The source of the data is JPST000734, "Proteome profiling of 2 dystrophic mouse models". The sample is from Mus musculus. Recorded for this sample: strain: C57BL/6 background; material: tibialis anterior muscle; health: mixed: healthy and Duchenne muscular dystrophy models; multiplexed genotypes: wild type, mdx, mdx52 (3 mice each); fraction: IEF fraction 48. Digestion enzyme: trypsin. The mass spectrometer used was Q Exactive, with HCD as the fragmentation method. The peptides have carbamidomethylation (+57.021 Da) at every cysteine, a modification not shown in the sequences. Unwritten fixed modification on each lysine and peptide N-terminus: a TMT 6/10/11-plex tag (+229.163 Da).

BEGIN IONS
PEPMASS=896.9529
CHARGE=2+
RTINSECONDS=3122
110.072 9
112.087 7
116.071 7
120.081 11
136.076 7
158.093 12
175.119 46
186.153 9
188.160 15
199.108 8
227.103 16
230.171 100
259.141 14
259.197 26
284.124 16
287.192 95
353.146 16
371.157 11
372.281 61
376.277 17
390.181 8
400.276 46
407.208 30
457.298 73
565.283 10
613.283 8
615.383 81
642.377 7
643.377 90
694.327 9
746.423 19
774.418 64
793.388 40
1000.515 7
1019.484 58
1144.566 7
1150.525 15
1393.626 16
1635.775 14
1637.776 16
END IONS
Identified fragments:
| m/z | ion |
|---|---|
| 230.171 | cleaved tag |
| 287.192 | b1 |
| 643.377 | b4 |
| 615.383 | a4 |
| 457.298 | b3 |
| 774.418 | b5 |
| 372.281 | a2 |
| 1019.484 | y9 |
| 400.276 | b2 |
| 175.119 | y1 |
| 793.388 | y7 |
| 407.208 | y3 |
| 259.197 | a1 |
| 746.423 | a5 |
| 1393.626 | y12 |
| 284.124 | int PEG |
| 227.103 | int PE |
| 1150.525 | y10 |
| 259.141 | y2-NH3 |
| 158.093 | y1-NH3 |
| 371.157 | int PEGS |
| 613.283 | int PEGSIE |
| 390.181 | y3-NH3 |
| 199.108 | int PE-CO |
| 1000.515 | b7 |
| 1144.566 | b9 |
| 112.087 | immonium R-NH3 |
ID: GIGWMPEGSIEMTR
How sure: 99%
Alternatives: none close
Mods: only the fixed ones; Molecular formula: C75[13C]4H126N19[15N]O23S2; Theoretical neutral mass: 1791.8851 Da; Share of listed intensity explained: 87%; Bonds covered: 9 of 13; From protein: Nebulin (Neb, A0A571BF58); Protein positions: 4117-4130; Taxon: Mus musculus; Neutral mass: 1791.891 Da